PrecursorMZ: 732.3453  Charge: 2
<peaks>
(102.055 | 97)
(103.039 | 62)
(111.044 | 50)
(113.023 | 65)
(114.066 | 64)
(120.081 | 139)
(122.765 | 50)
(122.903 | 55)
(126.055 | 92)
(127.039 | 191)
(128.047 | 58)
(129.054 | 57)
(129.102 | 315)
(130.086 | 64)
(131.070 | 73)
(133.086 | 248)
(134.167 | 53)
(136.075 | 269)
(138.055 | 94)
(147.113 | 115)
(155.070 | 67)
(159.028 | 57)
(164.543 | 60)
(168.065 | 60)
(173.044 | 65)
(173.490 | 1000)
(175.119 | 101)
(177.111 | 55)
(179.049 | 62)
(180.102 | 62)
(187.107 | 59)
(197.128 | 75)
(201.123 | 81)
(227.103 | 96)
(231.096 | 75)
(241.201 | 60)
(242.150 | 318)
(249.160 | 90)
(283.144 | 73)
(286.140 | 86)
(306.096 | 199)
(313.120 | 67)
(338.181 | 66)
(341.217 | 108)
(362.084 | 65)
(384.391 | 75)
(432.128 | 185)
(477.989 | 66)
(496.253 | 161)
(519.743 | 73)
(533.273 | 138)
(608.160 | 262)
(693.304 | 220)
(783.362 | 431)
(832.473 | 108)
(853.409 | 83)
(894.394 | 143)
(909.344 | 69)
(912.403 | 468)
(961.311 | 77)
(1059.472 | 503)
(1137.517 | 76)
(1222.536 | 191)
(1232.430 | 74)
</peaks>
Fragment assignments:
175.119 y1
338.181 y2
496.253 y4
783.362 y7
912.403 y8
1059.472 y9
1222.536 y10
242.150 b3
894.394 y8-H2O
102.055 E immonium
120.081 F immonium
136.075 Y immonium
Best match: GALYFEGTEGTYR, probability 0.99
Mods: none | Chemical formula: C66H94N16O22 | Mass error: +2.2 ppm | Cleavages seen: 7 of 12 | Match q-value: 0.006 | Measured neutral mass: 1462.676 Da | Order taken from the database: G1-L3, G7-E9, G10-T11

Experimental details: The protease here was trypsin. Which instrument and fragmentation? Orbitrap Fusion and HCD.